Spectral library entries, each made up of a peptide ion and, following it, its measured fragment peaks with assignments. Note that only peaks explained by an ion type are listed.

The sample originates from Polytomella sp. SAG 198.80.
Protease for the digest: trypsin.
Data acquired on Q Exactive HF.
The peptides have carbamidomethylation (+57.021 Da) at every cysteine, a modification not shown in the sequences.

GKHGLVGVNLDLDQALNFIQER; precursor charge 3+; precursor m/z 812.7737
> 806.4154 -> I=1.000 = y6
> 919.5012 -> I=0.873 = y7
> 990.5332 -> I=0.782 = y8
> 1118.5934 -> I=0.693 = y9
> 1233.6116 -> I=0.540 = y10
> 1090.5815 -> I=0.347 = b11
> 692.3716 -> I=0.341 = y5
> 545.3054 -> I=0.306 = y4
> 1101.5586 -> I=0.236 = y9-NH3
> 862.4806 -> I=0.172 = b9
> 1346.7017 -> I=0.167 = y11
> 973.4979 -> I=0.136 = y8-NH3
> 1216.5739 -> I=0.120 = y10-NH3
> 759.4100 -> I=0.095 = b15++
> 432.2182 -> I=0.091 = y3
> 748.4425 -> I=0.084 = b8
> 415.1946 -> I=0.068 = y3-NH3
> 175.1189 -> I=0.061 = y1
> 493.2874 -> I=0.054 = b5
Assignment confidence: very high

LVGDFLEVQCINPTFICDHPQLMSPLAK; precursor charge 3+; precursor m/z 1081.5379
> 1854.9171 -> I=1.000 = y16
> 984.5448 -> I=0.974 = y9
> 927.9615 -> I=0.837 = y16++
> 1396.6494 -> I=0.393 = y12
> 1509.7178 -> I=0.385 = y13
> 1121.5957 -> I=0.340 = y10
> 984.9764 -> I=0.333 = y17++
> 1236.6237 -> I=0.169 = y11
> 428.2856 -> I=0.168 = y4
> 1177.0615 -> I=0.151 = y20-NH3++
> 919.4433 -> I=0.102 = y16-NH3++
> 388.1636 -> I=0.092 = internal VQC
> 774.3992 -> I=0.088 = b7
> 756.3870 -> I=0.087 = b7-H2O
> 532.2766 -> I=0.087 = b5
> 515.3171 -> I=0.078 = y5
> 828.9095 -> I=0.077 = y14++
> 646.3542 -> I=0.075 = y6
> 320.1235 -> I=0.068 = internal GDF
> 433.2070 -> I=0.066 = internal GDFL
> 504.2807 -> I=0.059 = a5
> 385.2055 -> I=0.053 = b4
> 185.1641 -> I=0.044 = a2
> 261.1584 -> I=0.039 = internal FL
> 390.2011 -> I=0.030 = internal FLE
> 289.0951 -> I=0.027 = internal QC
> 213.1596 -> I=0.026 = b2
Assignment confidence: very high

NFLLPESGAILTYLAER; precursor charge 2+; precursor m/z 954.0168
> 1419.7412 -> I=1.000 = b13
> 1532.8284 -> I=0.109 = b14
> 1193.6486 -> I=0.107 = y11
> 375.2013 -> I=0.079 = b3
> 1106.6145 -> I=0.047 = y10
> 1322.6782 -> I=0.040 = y12
> 865.4745 -> I=0.031 = y7
> 262.1178 -> I=0.026 = b2
> 978.5618 -> I=0.024 = y8
> 752.3890 -> I=0.019 = y6
> 1049.5934 -> I=0.012 = y9
> 234.1229 -> I=0.012 = a2
Assignment confidence: very high

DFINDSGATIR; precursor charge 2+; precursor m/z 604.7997
> 833.4108 -> I=1.000 = y8
> 719.3658 -> I=0.342 = y7
> 946.4957 -> I=0.331 = y9
> 235.1077 -> I=0.147 = a2
> 816.3855 -> I=0.143 = y8-NH3
> 929.4664 -> I=0.102 = y9-NH3
> 263.1027 -> I=0.096 = b2
> 517.3083 -> I=0.083 = y5
> 701.3558 -> I=0.026 = y7-H2O
> 175.1193 -> I=0.018 = y1
> 389.2502 -> I=0.015 = y3
> 120.0810 -> I=0.012 = F immonium
> 460.2851 -> I=0.011 = y4
Assignment confidence: very high